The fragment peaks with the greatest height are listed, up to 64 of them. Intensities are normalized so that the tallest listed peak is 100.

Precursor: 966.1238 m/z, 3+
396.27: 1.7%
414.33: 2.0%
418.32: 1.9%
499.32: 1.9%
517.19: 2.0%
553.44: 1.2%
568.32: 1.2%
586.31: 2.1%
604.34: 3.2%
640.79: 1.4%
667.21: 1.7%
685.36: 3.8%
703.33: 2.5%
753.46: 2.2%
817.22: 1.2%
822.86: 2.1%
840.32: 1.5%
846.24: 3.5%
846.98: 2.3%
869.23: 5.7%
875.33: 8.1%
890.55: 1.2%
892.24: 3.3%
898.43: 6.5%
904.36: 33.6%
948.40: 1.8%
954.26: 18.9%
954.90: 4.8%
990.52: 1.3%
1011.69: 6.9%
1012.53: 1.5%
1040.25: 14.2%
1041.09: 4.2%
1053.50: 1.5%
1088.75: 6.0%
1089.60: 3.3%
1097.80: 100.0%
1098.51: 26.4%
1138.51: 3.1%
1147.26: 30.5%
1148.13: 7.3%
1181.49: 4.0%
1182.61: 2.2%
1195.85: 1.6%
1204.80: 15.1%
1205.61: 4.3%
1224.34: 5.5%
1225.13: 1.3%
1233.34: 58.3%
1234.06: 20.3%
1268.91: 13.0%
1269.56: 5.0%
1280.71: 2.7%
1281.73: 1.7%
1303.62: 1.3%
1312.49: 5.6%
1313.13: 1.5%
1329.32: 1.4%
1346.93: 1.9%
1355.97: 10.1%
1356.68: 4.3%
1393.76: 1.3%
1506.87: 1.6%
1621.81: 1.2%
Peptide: SVSSAGDVN[+0.9840]GDGLDDLIVGAYHAESYVGK, probability 0.90
Molecular formula: C124H190N32O48 | Calculated monoisotopic mass: 2895.3410 Da | Precursor error: +2.9 ppm | Matched intensity: 71% | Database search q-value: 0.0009 | Neutral mass: 2895.350 Da
Annotation: 414.33 b5-H2O, 586.31 b7-H2O, 604.34 b7, 685.36 b8-H2O, 703.33 b8, 753.46 y7, 846.24 y25³⁺, 875.33 b10, 904.36 y27³⁺, 954.26 y18²⁺, 1011.69 y19²⁺, 1040.25 y20²⁺, 1088.75 y21-H2O²⁺, 1097.80 y21²⁺, 1147.26 y22²⁺, 1181.49 y11, 1182.61 y11 isotope, 1204.80 y23²⁺, 1233.34 y24²⁺, 1268.91 y25²⁺, 1280.71 y12, 1281.73 y12 isotope, 1312.49 y26²⁺, 1355.97 y27²⁺, 1621.81 y15

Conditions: Organisms in this study: Bathymodiolus thermophilus and Bathymodiolus azoricus. The sample: material: gill tissue. Proteins were cut into peptides with trypsin. Fragment m/z values are accurate only to about 0.5.